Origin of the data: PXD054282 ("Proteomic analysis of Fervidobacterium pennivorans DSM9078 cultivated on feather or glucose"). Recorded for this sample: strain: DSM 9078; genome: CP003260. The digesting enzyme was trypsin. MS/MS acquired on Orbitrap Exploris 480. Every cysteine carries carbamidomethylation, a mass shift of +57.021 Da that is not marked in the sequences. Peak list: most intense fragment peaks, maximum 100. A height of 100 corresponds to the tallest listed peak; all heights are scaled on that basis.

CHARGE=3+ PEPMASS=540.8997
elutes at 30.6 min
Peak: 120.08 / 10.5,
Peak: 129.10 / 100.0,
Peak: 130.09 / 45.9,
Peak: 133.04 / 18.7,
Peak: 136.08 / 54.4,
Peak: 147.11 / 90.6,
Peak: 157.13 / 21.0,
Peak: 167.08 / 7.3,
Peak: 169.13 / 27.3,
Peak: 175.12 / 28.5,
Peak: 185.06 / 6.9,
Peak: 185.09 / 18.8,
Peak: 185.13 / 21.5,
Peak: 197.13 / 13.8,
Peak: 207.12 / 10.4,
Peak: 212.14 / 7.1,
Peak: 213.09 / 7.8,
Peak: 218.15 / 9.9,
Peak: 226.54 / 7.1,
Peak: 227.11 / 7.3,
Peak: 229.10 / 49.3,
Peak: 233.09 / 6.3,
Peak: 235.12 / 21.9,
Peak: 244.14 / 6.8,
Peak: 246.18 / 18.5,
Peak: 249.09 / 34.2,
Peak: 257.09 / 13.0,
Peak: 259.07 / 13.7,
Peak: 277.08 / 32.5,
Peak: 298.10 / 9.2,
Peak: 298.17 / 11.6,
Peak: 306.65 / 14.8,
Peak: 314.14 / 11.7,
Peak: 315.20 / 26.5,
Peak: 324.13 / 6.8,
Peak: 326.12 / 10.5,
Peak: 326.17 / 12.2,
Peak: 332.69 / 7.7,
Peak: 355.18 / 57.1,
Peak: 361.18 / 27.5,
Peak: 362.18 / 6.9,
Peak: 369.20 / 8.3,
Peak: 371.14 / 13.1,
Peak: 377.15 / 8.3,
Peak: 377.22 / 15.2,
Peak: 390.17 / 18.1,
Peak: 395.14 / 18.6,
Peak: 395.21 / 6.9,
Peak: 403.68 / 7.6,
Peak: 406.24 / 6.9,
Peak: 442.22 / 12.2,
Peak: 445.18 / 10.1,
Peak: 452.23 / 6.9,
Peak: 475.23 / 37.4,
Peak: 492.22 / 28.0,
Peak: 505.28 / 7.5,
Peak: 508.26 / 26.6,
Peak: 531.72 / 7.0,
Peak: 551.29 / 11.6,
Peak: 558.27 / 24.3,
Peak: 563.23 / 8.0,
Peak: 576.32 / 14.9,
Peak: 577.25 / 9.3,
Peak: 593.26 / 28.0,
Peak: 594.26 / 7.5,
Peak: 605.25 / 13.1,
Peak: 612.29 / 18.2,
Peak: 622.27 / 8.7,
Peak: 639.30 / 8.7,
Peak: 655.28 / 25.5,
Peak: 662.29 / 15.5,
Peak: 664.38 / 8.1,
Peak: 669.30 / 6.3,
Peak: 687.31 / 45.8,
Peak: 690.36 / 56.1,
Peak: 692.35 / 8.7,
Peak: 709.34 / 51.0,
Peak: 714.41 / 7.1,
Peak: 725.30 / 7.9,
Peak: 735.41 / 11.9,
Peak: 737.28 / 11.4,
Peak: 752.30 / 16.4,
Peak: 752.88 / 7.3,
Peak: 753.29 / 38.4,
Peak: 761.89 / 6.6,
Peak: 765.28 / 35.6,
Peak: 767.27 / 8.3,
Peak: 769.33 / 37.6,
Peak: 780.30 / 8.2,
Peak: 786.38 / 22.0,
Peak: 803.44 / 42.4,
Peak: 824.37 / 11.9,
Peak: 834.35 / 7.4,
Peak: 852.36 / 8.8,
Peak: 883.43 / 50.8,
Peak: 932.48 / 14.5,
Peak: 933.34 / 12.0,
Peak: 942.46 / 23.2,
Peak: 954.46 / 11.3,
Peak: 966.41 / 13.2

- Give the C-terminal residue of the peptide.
  The residue is arginine (R).

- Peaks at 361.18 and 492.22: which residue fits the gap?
  That is a gap of 131.04, so it matches methionine (M) (residue mass 131.04).

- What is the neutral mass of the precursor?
  Subtract 1.00728 from the m/z and multiply the result by 3: 1619.677 Da.

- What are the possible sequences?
  SRYGECVNYMGER
Chance of being right: 99%
Other contenders: n/a

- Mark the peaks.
  175.12 -> y1 | 361.18 -> y3 | 492.22 -> y4 | 655.28 -> y5 | 769.33 -> y6 | 244.14 -> b2 | 593.26 -> b5 | 753.29 -> b6 | 377.15 -> b6^2 | 852.36 -> b7 | 966.41 -> b8 | 752.30 -> y6-NH3 | 227.11 -> b2-NH3 | 834.35 -> b7-H2O | 725.30 -> a6 | 824.37 -> a7 | 133.04 -> imm(C(cam)) | 136.08 -> imm(Y)
Apparently also in the isolation window: M[+15.9949]EINAQMVK [z=2] - 147.11 -> y1 | 246.18 -> y2 | 277.08 -> b2 | 377.22 -> y3 | 390.17 -> b3 | 505.28 -> y4 | 690.36 -> y6 | 803.44 -> y7 | 932.48 -> y8